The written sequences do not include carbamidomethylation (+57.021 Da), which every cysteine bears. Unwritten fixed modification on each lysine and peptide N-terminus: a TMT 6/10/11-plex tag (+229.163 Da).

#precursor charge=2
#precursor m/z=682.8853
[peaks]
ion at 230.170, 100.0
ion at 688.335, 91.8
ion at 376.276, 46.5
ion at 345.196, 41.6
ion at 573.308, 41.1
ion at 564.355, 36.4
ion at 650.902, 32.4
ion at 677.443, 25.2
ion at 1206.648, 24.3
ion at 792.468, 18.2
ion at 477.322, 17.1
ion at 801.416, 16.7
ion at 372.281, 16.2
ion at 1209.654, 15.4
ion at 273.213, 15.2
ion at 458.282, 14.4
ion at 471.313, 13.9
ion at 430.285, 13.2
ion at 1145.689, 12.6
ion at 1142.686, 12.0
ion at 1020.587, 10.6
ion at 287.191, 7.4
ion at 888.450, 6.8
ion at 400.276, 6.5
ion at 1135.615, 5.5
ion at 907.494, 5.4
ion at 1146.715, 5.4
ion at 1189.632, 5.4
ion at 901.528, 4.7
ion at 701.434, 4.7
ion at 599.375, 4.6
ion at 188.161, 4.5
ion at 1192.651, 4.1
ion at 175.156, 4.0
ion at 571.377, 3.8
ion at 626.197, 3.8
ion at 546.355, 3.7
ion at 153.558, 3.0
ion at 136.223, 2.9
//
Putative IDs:
1. DLDDISTK (confidence 99%)
PTMs: only the fixed ones; Bond coverage: 7 of 7; Observed mass: 1363.756 Da; Order not fixed by the main ion series: none
Explained peaks:
ion	m/z
tag ion	230.170
b4	688.335
y1	376.276
b1	345.196
b3	573.308
y3	564.355
y4	677.443
y5	792.468
y2	477.322
b5	801.416
b2	458.282
a2	430.285
y7	1020.587
b6	888.450
y6	907.494

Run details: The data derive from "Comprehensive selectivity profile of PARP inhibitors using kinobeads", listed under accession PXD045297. The biological source of the sample is Homo sapiens. Experimental condition: material: lysate mix of HEK293, K-562, HepG2 cells and placenta; method: kinobeads pull-down, TMT labelled. Digestion was done with trypsin.